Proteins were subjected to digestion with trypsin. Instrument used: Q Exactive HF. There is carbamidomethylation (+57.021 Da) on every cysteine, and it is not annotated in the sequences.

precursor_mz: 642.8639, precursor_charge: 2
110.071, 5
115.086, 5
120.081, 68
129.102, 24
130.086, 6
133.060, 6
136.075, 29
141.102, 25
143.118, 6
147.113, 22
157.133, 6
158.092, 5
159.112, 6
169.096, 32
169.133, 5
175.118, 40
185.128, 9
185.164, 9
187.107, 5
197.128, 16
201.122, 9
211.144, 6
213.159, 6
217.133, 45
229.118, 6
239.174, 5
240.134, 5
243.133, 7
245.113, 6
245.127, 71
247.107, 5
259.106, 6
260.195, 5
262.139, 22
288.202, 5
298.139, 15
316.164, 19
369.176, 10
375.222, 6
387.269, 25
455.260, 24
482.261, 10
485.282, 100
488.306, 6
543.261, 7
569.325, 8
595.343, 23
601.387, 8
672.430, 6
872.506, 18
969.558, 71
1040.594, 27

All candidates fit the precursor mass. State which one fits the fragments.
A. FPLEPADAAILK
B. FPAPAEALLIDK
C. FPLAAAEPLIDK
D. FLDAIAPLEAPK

B
b and y ions that find a matching peak: 5 for A, 13 for B, 7 for C and 2 for D.

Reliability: 99%
Peaks accounted for:
ion	m/z
F immonium	120.081
y1-H2O	129.102
y1-NH3	130.086
internal PA-CO	141.102
y1	147.113
internal AL-CO	157.133
internal PA	169.096
internal AL	185.128
internal ID-CO	201.122
a2	217.133
internal ID	229.118
internal APA	240.134
y2-NH3	245.113
b2	245.127
y2	262.139
internal PAE	298.139
b3	316.164
internal APAE	369.176
y3	375.222
internal PAEAL	482.261
y9 2+	485.282
y4	488.306
y11 2+	569.325
internal PAEALL	595.343
y5	601.387
y6	672.430
y8	872.506
y9	969.558
y10	1040.594